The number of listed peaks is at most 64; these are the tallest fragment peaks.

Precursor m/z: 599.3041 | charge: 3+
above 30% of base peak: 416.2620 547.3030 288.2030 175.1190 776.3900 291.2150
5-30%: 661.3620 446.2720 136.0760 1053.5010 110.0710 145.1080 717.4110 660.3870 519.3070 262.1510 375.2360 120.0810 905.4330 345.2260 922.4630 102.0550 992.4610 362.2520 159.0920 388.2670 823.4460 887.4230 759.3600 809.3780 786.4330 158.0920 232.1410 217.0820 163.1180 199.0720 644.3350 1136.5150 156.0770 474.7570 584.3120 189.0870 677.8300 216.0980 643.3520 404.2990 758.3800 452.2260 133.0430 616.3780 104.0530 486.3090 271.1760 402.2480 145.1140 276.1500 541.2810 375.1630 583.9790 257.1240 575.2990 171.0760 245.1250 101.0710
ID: [+144.1021]-SLAMLGSSEDNTALSR - confident, 99%
Elemental formula: C70[13C]3H126N21[15N]O28S | Monoisotopic mass: 1794.8904 Da | Error: +0.1 ppm | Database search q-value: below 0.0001 | Species: Mus musculus | Observed mass: 1794.890 Da | Stretches of unproven order: N11-T12
Matched peaks:
416.26,b3
547.30,b4
175.12,y1
776.39,y7
661.36,y6
446.27,y4
145.11,intact tag
717.41,b6
660.39,b5
519.31,a4
262.15,y2
375.24,y3
905.43,y8
345.23,b2
102.06,imm E
992.46,y9
388.27,a3
887.42,y8-H2O
759.36,y7-NH3
786.43,b7-H2O
158.09,y1-NH3
232.14,b1
217.08,internal SE
199.07,internal SE-H2O
644.34,y6-NH3
1136.52,y11
189.09,internal SE-CO
216.10,internal NT
643.35,y6-H2O
758.38,y7-H2O
104.05,imm M
245.13,y2-NH3

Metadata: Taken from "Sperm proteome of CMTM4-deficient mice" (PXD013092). Derived from Mus musculus. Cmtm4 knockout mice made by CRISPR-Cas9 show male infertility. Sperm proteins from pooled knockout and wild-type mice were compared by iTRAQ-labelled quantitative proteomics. Sample details: material: sperm; itraq mix: Cmtm4 knockout and wild type. The peptides result from digestion with trypsin. MS used: Q Exactive.